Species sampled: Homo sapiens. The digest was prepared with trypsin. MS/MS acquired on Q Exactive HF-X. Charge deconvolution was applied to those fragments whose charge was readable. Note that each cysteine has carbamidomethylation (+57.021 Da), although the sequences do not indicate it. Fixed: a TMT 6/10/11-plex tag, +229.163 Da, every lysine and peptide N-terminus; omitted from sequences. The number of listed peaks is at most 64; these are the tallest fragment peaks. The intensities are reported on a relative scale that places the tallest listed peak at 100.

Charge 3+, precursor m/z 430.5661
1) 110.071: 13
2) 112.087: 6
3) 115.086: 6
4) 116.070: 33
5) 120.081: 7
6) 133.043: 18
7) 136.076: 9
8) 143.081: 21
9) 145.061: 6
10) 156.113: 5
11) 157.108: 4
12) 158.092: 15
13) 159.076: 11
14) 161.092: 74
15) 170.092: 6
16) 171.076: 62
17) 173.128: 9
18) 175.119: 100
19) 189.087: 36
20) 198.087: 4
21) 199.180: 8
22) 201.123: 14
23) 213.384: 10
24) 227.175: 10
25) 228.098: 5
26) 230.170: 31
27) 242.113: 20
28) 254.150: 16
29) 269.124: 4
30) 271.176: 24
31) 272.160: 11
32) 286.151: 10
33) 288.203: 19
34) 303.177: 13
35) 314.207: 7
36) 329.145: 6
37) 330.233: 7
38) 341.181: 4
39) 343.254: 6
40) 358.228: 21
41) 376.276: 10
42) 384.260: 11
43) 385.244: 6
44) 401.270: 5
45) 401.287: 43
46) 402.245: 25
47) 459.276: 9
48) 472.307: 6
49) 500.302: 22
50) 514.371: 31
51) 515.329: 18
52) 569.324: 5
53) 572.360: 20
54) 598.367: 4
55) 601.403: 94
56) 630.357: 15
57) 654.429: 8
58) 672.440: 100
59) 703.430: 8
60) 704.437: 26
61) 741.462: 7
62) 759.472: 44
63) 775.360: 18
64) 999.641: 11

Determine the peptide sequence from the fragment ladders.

Since the precursor at m/z 430.5661 has charge 3+, its neutral mass is 1288.676 Da.

Beginning at water plus a proton (19.018), read the y ions from the C-terminus:
y1 175.119: +156.101 = R
y2 303.177: +128.058 = Q
y3 402.245: +99.068 = V
y4 515.329: +113.084 = L/I
y5 630.357: +115.028 = D
The whole peptide (MH+) lies 659.33 above the last y ion, matching an open gap

Stepping through the b ions from the N-terminus, beginning from a proton (1.007):
b? 358.228: +357.221 = tentatively Q, or A + G, after taking off the terminal +229.16, order unknown
b? 500.302: +142.074 = tentatively A + A
b? 775.360: +275.058 = tentatively C(+57.02) + D, order unknown

The complement of y 630.357 lies 160.03 from b 500.302: C(+57.02)

What the steps support is <357.221><142.074>CDLVQR; they leave the rest open. Read L as L or I.

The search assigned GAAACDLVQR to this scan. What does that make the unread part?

357.221: (tmt)-GA, 357.222 by calculation
142.074: AA, 142.074 by calculation
Peptide mass: 1288.676 Da (calculated).

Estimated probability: 0.99
Marked peaks:
112.09,R-NH3 immonium
133.04,C(cam) immonium
157.11,y1-H2O
158.09,y1-NH3
175.12,y1
230.17,tag ion
286.15,y2-NH3
303.18,y2
330.23,a2
358.23,b2
401.27,a3
402.25,y3
472.31,a4
500.30,b4
515.33,y4
630.36,y5
775.36,b6